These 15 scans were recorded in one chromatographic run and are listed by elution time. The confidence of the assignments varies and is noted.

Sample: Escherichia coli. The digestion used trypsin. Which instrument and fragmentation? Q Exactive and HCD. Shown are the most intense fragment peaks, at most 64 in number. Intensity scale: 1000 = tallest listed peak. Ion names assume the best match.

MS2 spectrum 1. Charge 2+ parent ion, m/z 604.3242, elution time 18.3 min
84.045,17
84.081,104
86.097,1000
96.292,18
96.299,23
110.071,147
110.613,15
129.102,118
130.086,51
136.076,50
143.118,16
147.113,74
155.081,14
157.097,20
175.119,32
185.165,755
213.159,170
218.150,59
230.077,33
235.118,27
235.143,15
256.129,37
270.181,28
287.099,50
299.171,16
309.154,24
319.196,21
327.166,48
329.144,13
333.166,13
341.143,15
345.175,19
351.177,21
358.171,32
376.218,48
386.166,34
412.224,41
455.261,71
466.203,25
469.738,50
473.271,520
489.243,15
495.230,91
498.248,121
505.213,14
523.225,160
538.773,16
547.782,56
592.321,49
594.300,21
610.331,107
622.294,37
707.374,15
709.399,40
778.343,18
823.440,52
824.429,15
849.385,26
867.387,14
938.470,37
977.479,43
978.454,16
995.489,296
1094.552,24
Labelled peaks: {"y1 +K": 147.113, "y2 +A": 218.150, "y3 +T": 319.196, "y4 +G": 376.218, "y5 +P": 473.271, "y6 +H": 610.331, "y7 +V": 709.399, "y8 +N": 823.440, "y8++": 412.224, "y9 +N[+0.9840]": 938.470, "y9++": 469.738, "y10 +G": 995.489, "y10++": 498.248, "y11 +V": 1094.552, "y11++": 547.782, "b2 +IV": 213.159, "b3 +G": 270.181, "y1-H2O": 129.102, "y1-NH3": 130.086, "y5-H2O": 455.261, "y6-H2O": 592.321, "y10-H2O": 977.479, "y10-NH3": 978.454, "y10-H2O++": 489.243, "y11-H2O++": 538.773, "a2": 185.165, "PG internal": 155.081, "VG internal": 157.097, "N[+0.9840]N internal": 230.077, "HP internal": 235.118, "PGT internal": 256.129, "GN[+0.9840]N internal": 287.099, "PGTA internal": 327.166, "N[+0.9840]NV internal": 329.144, "NVH internal": 351.177, "VGN[+0.9840]N internal": 386.166, "N[+0.9840]NVH internal": 466.203, "imm K-NH3": 84.081, "imm L/I": 86.097, "imm H": 110.071}
Sequence: IVGN[+0.9840]NVHPGTAK, probability 95%
Calculated monoisotopic mass: 1206.6357 Da; Precursor mass error: -1.5 ppm; From protein: Peptidase T (pepT, P65804); Protein's organism: Escherichia coli; Measured neutral mass: 1206.634 Da

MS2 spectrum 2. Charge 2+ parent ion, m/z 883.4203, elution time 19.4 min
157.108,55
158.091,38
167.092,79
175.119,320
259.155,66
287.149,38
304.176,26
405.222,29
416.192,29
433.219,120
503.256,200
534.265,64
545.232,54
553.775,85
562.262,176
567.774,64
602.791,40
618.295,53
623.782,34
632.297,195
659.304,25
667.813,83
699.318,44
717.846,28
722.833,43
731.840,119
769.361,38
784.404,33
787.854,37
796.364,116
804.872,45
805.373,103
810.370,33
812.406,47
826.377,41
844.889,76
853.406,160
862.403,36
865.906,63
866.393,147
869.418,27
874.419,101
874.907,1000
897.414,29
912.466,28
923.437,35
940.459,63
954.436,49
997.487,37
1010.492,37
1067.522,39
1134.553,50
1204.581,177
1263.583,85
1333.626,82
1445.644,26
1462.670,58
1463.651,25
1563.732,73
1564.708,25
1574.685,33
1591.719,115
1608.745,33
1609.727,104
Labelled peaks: {"y1 +R": 175.119, "y4 +AQE": 503.256, "y5 +E": 632.297, "y6 +H[+57.0215]": 826.377, "y7 +Q": 954.436, "y8 +L": 1067.522, "y8++": 534.265, "y9 +H": 1204.581, "y9++": 602.791, "y10 +E": 1333.626, "y12 +FE": 1609.727, "y12++": 805.373, "b2 +RF": 304.176, "b3 +E": 433.219, "b4 +E": 562.262, "b5 +H": 699.318, "b6 +L": 812.406, "b7 +Q": 940.459, "b8 +H[+57.0215]": 1134.553, "b8++": 567.774, "b9 +E": 1263.583, "b10++ +A": 667.813, "b11 +Q": 1462.670, "b11++": 731.840, "b12 +E": 1591.719, "b12++": 796.364, "y1-H2O": 157.108, "y1-NH3": 158.091, "b2-NH3": 287.149, "b3-NH3": 416.192, "b4-NH3": 545.232, "b7-NH3": 923.437, "b9-NH3++": 623.782, "b10-NH3++": 659.304, "b11-NH3": 1445.644, "b11-H2O++": 722.833, "b12-NH3": 1574.685, "b12-NH3++": 787.854, "a3": 405.222, "a6": 784.404, "a7": 912.466, "a12": 1563.732, "precursor-H2O++": 874.419, "precursor-NH3++": 874.907}
Sequence: RFEEHLQH[+57.0215]EAQER, probability 75%
Measured neutral mass: 1764.826 Da

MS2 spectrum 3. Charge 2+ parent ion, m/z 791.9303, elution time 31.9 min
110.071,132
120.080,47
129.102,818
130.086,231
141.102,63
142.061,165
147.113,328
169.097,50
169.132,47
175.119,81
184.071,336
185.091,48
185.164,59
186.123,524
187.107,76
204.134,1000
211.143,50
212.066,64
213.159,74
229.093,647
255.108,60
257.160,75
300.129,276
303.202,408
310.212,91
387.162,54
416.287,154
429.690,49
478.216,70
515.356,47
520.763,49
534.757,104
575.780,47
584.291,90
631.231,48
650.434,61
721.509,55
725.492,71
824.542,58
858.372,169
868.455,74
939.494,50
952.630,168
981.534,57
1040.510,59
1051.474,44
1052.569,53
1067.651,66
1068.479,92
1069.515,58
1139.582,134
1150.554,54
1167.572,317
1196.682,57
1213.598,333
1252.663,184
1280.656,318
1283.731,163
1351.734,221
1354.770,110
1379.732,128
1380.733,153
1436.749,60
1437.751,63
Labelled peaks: {"y1 +K": 147.113, "y2 +G": 204.134, "y3 +V": 303.202, "y4 +L": 416.287, "y5 +V": 515.356, "y7 +PI": 725.492, "y9 +AR": 952.630, "y10 +D": 1067.651, "y12 +SE": 1283.731, "y13 +A": 1354.770, "b2 +[+57.0215]-GN": 229.093, "b3 +A": 300.129, "b4 +S": 387.162, "b6 +ED": 631.231, "b8 +AR": 858.372, "b8++": 429.690, "b9++ +P": 478.216, "b10++ +I": 534.757, "b11 +V": 1167.572, "b11++": 584.291, "b12 +L": 1280.656, "b13 +V": 1379.732, "b14 +G": 1436.749, "y1-H2O": 129.102, "y1-NH3": 130.086, "y2-H2O": 186.123, "y2-NH3": 187.107, "b2-NH3": 212.066, "b10-NH3": 1051.474, "b11-NH3": 1150.554, "b11-NH3++": 575.780, "a11": 1139.582, "a12": 1252.663, "a13": 1351.734, "IV-CO internal": 185.164, "PI internal": 211.143, "IV internal": 213.159, "PIV internal": 310.212, "b13 isotope": 1380.733, "b14 isotope": 1437.751}
Sequence: [+57.0215]-GNASEDARPIVLVGK, probability 65%
Measured neutral mass: 1581.846 Da

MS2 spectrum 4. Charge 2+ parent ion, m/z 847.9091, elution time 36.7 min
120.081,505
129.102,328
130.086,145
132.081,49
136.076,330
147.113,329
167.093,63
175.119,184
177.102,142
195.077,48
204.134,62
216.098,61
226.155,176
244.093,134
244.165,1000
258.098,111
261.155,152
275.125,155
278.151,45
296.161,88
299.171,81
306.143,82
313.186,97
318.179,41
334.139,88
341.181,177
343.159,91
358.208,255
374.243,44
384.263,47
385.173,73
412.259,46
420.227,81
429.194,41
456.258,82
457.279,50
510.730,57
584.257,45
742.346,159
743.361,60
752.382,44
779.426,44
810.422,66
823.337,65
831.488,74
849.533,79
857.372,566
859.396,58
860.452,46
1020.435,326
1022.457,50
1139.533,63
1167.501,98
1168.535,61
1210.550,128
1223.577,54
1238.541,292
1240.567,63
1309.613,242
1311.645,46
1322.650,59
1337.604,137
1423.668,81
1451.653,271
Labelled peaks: {"y1 +K": 147.113, "y2 +P": 244.165, "y3 +N": 358.208, "y4 +V": 457.279, "b3 +[+57.0215]-RLE": 456.258, "b6 +NGD": 742.346, "b7 +D": 857.372, "b7++": 429.194, "b8 +Y": 1020.435, "b9 +F": 1167.501, "b9++": 584.257, "b10 +A": 1238.541, "b11 +V": 1337.604, "b12 +N": 1451.653, "y1-H2O": 129.102, "y1-NH3": 130.086, "y2-H2O": 226.155, "y3-NH3": 341.181, "a10": 1210.550, "a11": 1309.613, "EN-CO internal": 216.098, "EN internal": 244.093, "FAV internal": 318.179, "imm F": 120.081, "imm Y": 136.076}
Sequence: [+57.0215]-RLENGDDYFAVNPK, probability 40%; alternatively RLE[+57.0215]NGDDYFAVNPK, probability 15%
Measured neutral mass: 1693.804 Da

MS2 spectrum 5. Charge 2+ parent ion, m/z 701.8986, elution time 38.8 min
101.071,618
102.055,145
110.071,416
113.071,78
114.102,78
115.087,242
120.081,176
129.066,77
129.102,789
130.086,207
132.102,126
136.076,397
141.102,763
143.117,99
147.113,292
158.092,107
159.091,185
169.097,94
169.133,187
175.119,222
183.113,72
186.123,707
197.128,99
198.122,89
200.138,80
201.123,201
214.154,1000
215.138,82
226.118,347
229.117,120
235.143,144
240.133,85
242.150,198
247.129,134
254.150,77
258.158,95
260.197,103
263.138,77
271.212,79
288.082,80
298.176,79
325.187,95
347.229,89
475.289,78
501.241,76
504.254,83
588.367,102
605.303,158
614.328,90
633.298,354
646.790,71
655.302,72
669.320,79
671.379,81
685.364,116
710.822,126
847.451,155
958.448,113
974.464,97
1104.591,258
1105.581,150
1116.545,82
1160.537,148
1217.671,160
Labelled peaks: {"y1 +K": 147.113, "y2 +I": 260.197, "y3 +S": 347.229, "y5 +GA": 475.289, "y6 +L": 588.367, "y9 +GSD": 847.451, "y12 +GSI": 1104.591, "y13 +L": 1217.671, "b1 +[+57.0215]-K": 186.123, "y1-H2O": 129.102, "y1-NH3": 130.086, "a2": 271.212}
Sequence: [+57.0215]-KLGSIGSDLGASIK, probability 65%; alternatively K[+57.0215]LGSIGSDLGASIK, probability 25%
From protein: Sec-independent protein translocase protein TatA (tatA, P69430); Protein's organism: Escherichia coli; Measured neutral mass: 1401.783 Da

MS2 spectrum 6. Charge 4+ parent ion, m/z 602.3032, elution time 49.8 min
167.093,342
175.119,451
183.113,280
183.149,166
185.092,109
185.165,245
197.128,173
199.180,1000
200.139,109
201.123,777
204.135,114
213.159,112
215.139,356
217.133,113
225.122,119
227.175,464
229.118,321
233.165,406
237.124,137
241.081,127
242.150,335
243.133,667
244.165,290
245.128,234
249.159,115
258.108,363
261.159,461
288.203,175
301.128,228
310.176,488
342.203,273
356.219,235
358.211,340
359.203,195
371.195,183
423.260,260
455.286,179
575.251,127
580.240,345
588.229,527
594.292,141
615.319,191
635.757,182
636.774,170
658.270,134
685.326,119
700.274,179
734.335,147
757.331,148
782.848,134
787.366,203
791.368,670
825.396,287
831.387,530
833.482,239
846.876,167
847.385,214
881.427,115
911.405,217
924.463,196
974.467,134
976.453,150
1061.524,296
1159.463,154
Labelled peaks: {"y2 +YK": 310.176, "y3 +L": 423.260, "y7": 825.396, "y8 +V": 924.463, "y9 +H": 1061.524, "y11++ +NH[+57.0215]": 685.326, "y13++ +PD": 791.368, "y16++ +LQE": 976.453, "b2 +IL": 227.175, "b3 +E": 356.219, "b4 +V": 455.286, "y13-NH3++": 782.848, "y14-H2O++": 846.876, "y15-NH3++": 911.405, "a2": 199.180, "LEV internal": 342.203, "LQE internal": 371.195, "PDNH[+57.0215]H internal": 658.270, "y14-H2O++ isotope": 847.385}
Sequence: ILEVLQEPDNH[+57.0215]HVSAEDLYK, probability 65%
Measured neutral mass: 2405.184 Da

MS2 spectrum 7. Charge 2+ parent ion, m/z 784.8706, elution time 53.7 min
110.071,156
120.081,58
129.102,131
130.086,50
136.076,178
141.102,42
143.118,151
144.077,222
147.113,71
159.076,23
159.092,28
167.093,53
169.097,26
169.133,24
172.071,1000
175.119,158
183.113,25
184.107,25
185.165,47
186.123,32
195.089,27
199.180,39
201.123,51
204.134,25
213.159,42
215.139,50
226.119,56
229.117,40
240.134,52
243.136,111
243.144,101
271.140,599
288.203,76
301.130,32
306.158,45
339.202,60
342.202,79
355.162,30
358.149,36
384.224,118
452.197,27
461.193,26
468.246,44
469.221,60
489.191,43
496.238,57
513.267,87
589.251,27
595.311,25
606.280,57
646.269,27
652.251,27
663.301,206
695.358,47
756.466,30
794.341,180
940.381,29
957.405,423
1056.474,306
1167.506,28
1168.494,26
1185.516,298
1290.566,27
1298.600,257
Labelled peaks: {"y1 +R": 175.119, "y2 +M": 306.158, "y3 +Y": 469.221, "y4 +H": 606.280, "y5 +G": 663.301, "y6 +M": 794.341, "y7 +Y": 957.405, "y8 +V": 1056.474, "y9 +E": 1185.516, "y10 +L": 1298.600, "b2 +[+57.0215]-GG": 172.071, "b3 +V": 271.140, "b4 +L": 384.224, "b5 +E": 513.267, "y3-NH3": 452.197, "y4-NH3": 589.251, "y5-NH3": 646.269, "y7-NH3": 940.381, "y9-H2O": 1167.506, "y9-NH3": 1168.494, "a2": 144.077, "a3": 243.144, "GH-CO internal": 167.093, "VL-CO internal": 185.165, "GH internal": 195.089, "EV-CO internal": 201.123, "VL internal": 213.159, "LE-CO internal": 215.139, "EV internal": 229.117, "LE internal": 243.136, "HY internal": 301.130, "VLE internal": 342.202, "GHY internal": 358.149, "YMGH internal": 489.191, "imm H": 110.071, "imm Y": 136.076}
Sequence: [+57.0215]-GGVLEVYMGHYMR, probability 70%
Measured neutral mass: 1567.727 Da

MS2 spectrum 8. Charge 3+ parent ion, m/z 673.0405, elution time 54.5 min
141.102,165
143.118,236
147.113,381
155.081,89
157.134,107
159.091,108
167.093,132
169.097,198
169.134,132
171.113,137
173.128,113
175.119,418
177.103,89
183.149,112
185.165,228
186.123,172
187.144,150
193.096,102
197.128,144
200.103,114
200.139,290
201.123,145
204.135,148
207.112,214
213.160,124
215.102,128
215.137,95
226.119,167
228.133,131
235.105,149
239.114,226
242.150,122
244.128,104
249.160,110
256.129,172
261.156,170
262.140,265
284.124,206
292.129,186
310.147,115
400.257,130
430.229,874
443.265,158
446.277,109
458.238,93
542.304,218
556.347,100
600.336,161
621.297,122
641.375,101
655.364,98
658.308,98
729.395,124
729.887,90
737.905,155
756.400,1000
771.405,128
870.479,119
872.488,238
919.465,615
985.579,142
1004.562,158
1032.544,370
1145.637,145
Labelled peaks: {"y1 +K": 147.113, "y2 +D": 262.140, "y3++ +A": 167.093, "y4 +P": 430.229, "y6 +GI": 600.336, "y8 +SK[+57.0215]": 872.488, "b5": 542.304, "b6 +V": 641.375, "b7 +D": 756.400, "b8 +Y": 919.465, "b9 +L": 1032.544, "b10 +I": 1145.637, "b13++ +SK[+57.0215]G": 737.905, "y2-H2O": 244.128, "b13-NH3++": 729.395, "PA-CO internal": 141.102, "GI-CO internal": 143.118, "PA internal": 169.097, "GI internal": 171.113, "IS-CO internal": 173.128, "AQ internal": 200.103, "IS internal": 201.123, "VD internal": 215.102, "PAD internal": 284.124, "ISK[+57.0215]G internal": 443.265}
Sequence: RAQSVVDYLISK[+57.0215]GIPADK, probability 75%
Measured neutral mass: 2016.100 Da

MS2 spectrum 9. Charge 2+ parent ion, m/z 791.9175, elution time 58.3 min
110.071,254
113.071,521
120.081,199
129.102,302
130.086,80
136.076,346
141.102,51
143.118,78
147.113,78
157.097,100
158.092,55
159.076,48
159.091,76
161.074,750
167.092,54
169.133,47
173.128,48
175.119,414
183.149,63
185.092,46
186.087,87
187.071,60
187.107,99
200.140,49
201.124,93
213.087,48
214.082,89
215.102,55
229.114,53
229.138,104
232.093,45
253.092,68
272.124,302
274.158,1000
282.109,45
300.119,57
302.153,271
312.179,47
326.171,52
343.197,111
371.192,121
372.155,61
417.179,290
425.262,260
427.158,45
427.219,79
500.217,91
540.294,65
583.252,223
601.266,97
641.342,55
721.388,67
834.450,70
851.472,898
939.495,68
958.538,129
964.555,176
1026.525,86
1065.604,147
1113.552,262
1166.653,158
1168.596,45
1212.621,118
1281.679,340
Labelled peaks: {"y1 +R": 175.119, "y2 +H": 312.179, "y3 +I": 425.262, "y4 +D": 540.294, "y5 +T": 641.342, "y7 +PL": 851.472, "y8 +L": 964.555, "y9 +T": 1065.604, "y10 +T": 1166.653, "y11 +D": 1281.679, "b2 +[+57.0215]-MI": 302.153, "b3 +D": 417.179, "y1-NH3": 158.092, "y7-NH3": 834.450, "b4-H2O": 500.217, "b5-H2O": 601.266, "a1": 161.074, "a2": 274.158, "PLTD internal": 427.219, "imm H": 110.071}
Sequence: [+57.0215]-MIDTTLPLTDIHR, probability 70%
Measured neutral mass: 1581.820 Da

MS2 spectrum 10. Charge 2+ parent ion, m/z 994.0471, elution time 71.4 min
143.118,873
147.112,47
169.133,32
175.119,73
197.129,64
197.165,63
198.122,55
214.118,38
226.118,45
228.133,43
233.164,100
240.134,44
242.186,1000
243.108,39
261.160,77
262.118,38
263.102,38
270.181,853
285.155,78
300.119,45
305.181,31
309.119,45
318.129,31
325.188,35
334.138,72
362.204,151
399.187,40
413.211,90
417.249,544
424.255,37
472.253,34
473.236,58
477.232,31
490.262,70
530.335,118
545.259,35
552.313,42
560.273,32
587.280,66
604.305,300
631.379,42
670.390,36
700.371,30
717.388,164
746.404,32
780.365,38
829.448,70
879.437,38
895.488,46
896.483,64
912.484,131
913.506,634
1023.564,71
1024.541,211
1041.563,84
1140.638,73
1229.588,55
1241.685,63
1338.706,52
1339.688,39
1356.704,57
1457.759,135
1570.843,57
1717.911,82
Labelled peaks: {"y1 +K": 147.112, "y3 +GT": 305.181, "y4 +G": 362.204, "y5 +Q": 490.262, "y6 +N": 604.305, "y7 +I": 717.388, "y9 +PV": 913.506, "y10 +Q": 1041.563, "y11 +V": 1140.638, "y12 +T": 1241.685, "y13 +D": 1356.704, "y14 +T": 1457.759, "y15 +I": 1570.843, "y16 +F": 1717.911, "b2 +[+57.0215]-LV": 270.181, "b3 +F": 417.249, "b4 +I": 530.335, "b5 +T": 631.379, "b6 +D": 746.404, "y5-H2O": 472.253, "y5-NH3": 473.236, "y6-NH3": 587.280, "y9-NH3": 896.483, "y10-H2O": 1023.564, "y10-NH3": 1024.541, "y13-H2O": 1338.706, "y13-NH3": 1339.688, "b7-H2O": 829.448, "a1": 143.118, "a2": 242.186, "PV-CO internal": 169.133, "PV internal": 197.129, "QP-CO internal": 198.122, "QP internal": 226.118, "VQ internal": 228.133, "FI-CO internal": 233.164, "NQ internal": 243.108, "FI internal": 261.160, "TDT-H2O internal": 300.119, "TDT internal": 318.129, "VQP internal": 325.188, "INQG internal": 413.211, "VQPV internal": 424.255, "FITD internal": 477.232, "PVINQ internal": 552.313}
Sequence: [+57.0215]-LVFITDTVQPVINQGGTK, probability 70%
Measured neutral mass: 1986.080 Da

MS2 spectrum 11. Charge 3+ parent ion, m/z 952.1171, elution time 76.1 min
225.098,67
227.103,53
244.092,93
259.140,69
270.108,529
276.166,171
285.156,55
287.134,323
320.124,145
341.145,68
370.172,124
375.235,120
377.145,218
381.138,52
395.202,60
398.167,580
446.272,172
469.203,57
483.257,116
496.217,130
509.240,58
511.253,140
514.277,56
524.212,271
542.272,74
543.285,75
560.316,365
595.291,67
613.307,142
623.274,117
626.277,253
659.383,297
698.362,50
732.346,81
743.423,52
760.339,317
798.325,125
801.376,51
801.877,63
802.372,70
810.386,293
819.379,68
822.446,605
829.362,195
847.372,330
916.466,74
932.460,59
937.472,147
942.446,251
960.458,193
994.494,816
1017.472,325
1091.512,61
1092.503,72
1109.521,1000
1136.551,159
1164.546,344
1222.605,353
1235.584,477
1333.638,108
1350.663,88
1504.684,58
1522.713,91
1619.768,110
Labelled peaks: {"y2 +TR": 276.166, "y3 +V": 375.235, "y4 +A": 446.272, "y5 +N": 560.316, "y6 +V": 659.383, "y7 +Y": 822.446, "y8 +D": 937.472, "y9 +G": 994.494, "y10 +D": 1109.521, "y11 +L": 1222.605, "y12 +Q": 1350.663, "y14 +GD": 1522.713, "y15 +P": 1619.768, "y15++": 810.386, "b2 +[+57.0215]-FD": 320.124, "b3 +G": 377.145, "b4 +F": 524.212, "b6 +VH": 760.339, "b7 +S": 847.372, "b8 +I": 960.458, "b9 +G": 1017.472, "b9++": 509.240, "b10 +F": 1164.546, "b11 +A": 1235.584, "b14 +PGD": 1504.684, "y2-NH3": 259.140, "y5-NH3": 543.285, "y10-H2O": 1091.512, "y10-NH3": 1092.503, "y12-NH3": 1333.638, "y15-H2O++": 801.376, "y15-NH3++": 801.877, "b7-H2O": 829.362, "b8-H2O": 942.446, "a4": 496.217, "a6": 732.346, "a7": 819.379, "a8": 932.460, "a10": 1136.551, "HS internal": 225.098, "DQ internal": 244.092, "PGD internal": 270.108, "VNA internal": 285.156, "APGD internal": 341.145, "HSIG internal": 395.202, "PGDQ internal": 398.167, "PGDQL internal": 511.253, "PGDQLD internal": 626.277, "y15-NH3++ isotope": 802.372}
Sequence: [+57.0215]-FDGFVHSIGFAPGDQLDGDYVNAVTR, probability 75%
Measured neutral mass: 2853.329 Da

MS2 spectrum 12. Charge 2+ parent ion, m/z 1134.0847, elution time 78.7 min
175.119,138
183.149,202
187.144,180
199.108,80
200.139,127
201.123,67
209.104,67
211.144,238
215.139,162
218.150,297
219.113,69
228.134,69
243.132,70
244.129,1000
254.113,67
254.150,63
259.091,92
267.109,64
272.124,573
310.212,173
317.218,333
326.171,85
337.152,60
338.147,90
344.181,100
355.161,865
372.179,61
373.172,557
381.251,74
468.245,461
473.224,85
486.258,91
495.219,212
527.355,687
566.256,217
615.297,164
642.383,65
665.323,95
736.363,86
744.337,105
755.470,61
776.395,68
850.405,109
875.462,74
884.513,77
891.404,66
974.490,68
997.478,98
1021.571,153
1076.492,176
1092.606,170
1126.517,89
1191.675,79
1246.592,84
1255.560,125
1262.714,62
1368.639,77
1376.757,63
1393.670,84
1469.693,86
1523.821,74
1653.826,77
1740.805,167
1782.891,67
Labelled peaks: {"y2 +AK": 218.150, "y3 +V": 317.218, "y5 +PI": 527.355, "y6 +D": 642.383, "y7 +L": 755.470, "y8 +E": 884.513, "y9 +H": 1021.571, "y10 +A": 1092.606, "y11 +V": 1191.675, "y12 +A": 1262.714, "y13 +N": 1376.757, "y14 +F": 1523.821, "b2 +[+57.0215]-DV": 272.124, "b3 +T": 373.172, "b4 +I": 486.258, "b5 +E": 615.297, "b6 +E": 744.337, "b7 +F": 891.404, "b9 +NA": 1076.492, "b11 +VA": 1246.592, "b15": 1740.805, "y2-H2O": 200.139, "y2-NH3": 201.123, "b2-H2O": 254.113, "b3-H2O": 355.161, "b4-H2O": 468.245, "a2": 244.129, "PI-CO internal": 183.149, "TI-CO internal": 187.144, "AH internal": 209.104, "PI internal": 211.144, "TI internal": 215.139, "IE internal": 243.132, "EE internal": 259.091, "HE internal": 267.109, "PIV internal": 310.212, "LDP internal": 326.171, "AHE internal": 338.147, "TIE internal": 344.181, "IEE internal": 372.179, "PIVA internal": 381.251, "TIEE internal": 473.224, "HELD internal": 495.219}
Sequence: [+57.0215]-DVTIEEFNAVAHELDPIVAK, probability 75%
Measured neutral mass: 2266.155 Da

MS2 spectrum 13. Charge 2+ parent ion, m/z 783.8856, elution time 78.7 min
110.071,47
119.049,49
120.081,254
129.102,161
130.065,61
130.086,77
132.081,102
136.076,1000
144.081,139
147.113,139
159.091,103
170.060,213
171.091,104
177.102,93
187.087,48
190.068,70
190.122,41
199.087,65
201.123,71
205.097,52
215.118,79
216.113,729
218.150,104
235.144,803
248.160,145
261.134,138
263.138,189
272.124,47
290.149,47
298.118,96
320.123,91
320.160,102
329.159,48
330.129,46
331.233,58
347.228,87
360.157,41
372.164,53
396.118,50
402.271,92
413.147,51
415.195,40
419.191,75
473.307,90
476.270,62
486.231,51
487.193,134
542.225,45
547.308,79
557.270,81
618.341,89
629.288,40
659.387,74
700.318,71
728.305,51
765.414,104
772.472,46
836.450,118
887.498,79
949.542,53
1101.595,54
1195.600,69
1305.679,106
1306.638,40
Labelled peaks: {"y1 +K": 147.113, "y2 +T": 248.160, "y3 +V": 347.228, "y4 +E": 476.270, "y5 +A": 547.308, "y6 +A": 618.341, "y7 +F": 765.414, "y8 +A": 836.450, "y9 +L": 949.542, "y11 +DM": 1195.600, "b2 +[+57.0215]-WQ": 372.164, "b3 +D": 487.193, "y1-H2O": 129.102, "y1-NH3": 130.086, "y12-NH3": 1306.638, "a1": 216.113, "AAE internal": 272.124, "AFA internal": 290.149, "DML internal": 360.157, "FAAE internal": 419.191, "imm F": 120.081, "imm W": 159.091}
Sequence: [+57.0215]-WQDMLAFAAEVTK, probability 70%
Measured neutral mass: 1565.757 Da

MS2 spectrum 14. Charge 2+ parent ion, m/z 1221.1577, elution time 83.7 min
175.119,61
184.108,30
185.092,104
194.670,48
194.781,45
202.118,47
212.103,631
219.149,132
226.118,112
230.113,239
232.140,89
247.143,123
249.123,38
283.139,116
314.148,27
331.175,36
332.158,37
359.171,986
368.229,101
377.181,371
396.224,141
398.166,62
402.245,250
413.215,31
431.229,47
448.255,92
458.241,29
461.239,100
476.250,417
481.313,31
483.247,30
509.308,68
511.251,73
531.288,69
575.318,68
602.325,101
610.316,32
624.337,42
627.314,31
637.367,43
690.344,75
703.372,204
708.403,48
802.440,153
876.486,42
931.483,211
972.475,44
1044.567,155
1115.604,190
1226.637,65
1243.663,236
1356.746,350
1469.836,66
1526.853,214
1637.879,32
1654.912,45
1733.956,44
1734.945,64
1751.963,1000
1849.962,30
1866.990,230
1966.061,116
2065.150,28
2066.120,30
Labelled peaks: {"y1 +R": 175.119, "y2 +G": 232.140, "y4 +GI": 402.245, "y5 +E": 531.288, "y6 +A": 602.325, "y7 +T": 703.372, "y8 +V": 802.440, "y9 +E": 931.483, "y10 +I": 1044.567, "y11 +A": 1115.604, "y12 +Q": 1243.663, "y13 +I": 1356.746, "y14 +I": 1469.836, "y15 +G": 1526.853, "y16 +Q": 1654.912, "y17 +P": 1751.963, "y17++": 876.486, "y18 +D": 1866.990, "y19 +V": 1966.061, "b2 +[+57.0215]-AT": 230.113, "b3 +F": 377.181, "b4 +V": 476.250, "b5 +V": 575.318, "b6 +D": 690.344, "b9 +PQG": 972.475, "y12-NH3": 1226.637, "y16-NH3": 1637.879, "y17-H2O": 1733.956, "y17-NH3": 1734.945, "y18-NH3": 1849.962, "b2-H2O": 212.103, "b3-H2O": 359.171, "b4-H2O": 458.241, "a2": 202.118, "a4": 448.255, "FV-CO internal": 219.149, "PQ internal": 226.118, "FV internal": 247.143, "TF internal": 249.123, "PQG internal": 283.139, "PQGI internal": 396.224, "DPQG internal": 398.166, "FVVD internal": 461.239, "PQGII internal": 509.308, "PQGIIQ internal": 637.367}
Sequence: [+57.0215]-ATFVVDPQGIIQAIEVTAEGIGR, probability 75%
Measured neutral mass: 2440.301 Da

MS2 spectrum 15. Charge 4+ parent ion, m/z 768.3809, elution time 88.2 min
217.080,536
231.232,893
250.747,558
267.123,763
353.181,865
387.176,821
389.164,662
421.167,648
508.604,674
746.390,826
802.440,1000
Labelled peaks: no assignments
Sequence: no reliable match
Measured neutral mass: 3069.494 Da